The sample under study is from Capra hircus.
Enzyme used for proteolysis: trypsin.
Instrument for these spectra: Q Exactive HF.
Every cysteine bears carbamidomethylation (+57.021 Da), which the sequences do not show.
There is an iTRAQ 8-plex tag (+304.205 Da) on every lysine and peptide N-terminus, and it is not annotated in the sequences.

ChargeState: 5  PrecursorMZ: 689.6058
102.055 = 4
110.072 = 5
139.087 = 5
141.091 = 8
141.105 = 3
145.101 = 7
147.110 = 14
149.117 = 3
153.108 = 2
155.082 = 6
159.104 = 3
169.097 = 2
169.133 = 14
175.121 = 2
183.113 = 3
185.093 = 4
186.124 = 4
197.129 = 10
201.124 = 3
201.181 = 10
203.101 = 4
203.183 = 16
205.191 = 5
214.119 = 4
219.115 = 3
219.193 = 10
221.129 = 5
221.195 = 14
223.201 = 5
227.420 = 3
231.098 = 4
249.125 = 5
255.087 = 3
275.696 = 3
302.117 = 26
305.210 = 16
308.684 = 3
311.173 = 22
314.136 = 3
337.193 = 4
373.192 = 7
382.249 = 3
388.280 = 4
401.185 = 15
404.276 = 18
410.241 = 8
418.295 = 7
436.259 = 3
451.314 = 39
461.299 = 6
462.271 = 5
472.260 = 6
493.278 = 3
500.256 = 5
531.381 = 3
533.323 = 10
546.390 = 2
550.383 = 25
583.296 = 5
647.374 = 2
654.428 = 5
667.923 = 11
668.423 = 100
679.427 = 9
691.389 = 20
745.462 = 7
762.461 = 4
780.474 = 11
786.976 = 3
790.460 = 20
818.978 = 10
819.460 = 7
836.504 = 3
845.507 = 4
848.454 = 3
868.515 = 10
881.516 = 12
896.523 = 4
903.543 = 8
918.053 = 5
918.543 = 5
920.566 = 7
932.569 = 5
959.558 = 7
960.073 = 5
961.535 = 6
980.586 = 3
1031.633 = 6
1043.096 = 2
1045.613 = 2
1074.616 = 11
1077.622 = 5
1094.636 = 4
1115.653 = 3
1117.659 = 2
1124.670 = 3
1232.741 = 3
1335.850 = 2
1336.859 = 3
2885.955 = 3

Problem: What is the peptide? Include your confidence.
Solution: VETGVLKPGM[Oxidation]VVTFAPVNVTTEVK
Assignment confidence: almost certain, 99%

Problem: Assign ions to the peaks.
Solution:
  451.314 y1
  550.383 y2
  275.696 y2 2+
  679.427 y3
  780.474 y4
  881.516 y5
  980.586 y6
  1094.636 y7
  918.543 y20 3+
  404.276 b1
  533.323 b2
  691.389 b4
  790.460 b5
  903.543 b6
  1335.850 b7
  668.423 b7 2+
  745.462 b9 2+
  818.978 b10 2+
  868.515 b11 2+
  918.053 b12 2+
  1077.622 b15 2+
  762.461 y4-H2O
  959.558 b13-H2O 2+
  155.082 internal PG
  169.097 internal AP
  169.133 internal PV-CO
  183.113 internal VT-H2O
  185.093 internal TT-H2O
  186.124 internal VN-CO
  197.129 internal PV
  201.124 internal VT
  203.101 internal TT
  214.119 internal VN
  221.129 internal TF-CO
  231.098 internal ET
  249.125 internal TF
  302.117 internal PGM[Oxidation]
  311.173 internal PVN
  401.185 internal PGM[Oxidation]V
  410.241 internal PVNV
  546.390 internal LK
  102.055 imm. E
  305.210 intact tag
  1336.859 b7 isotope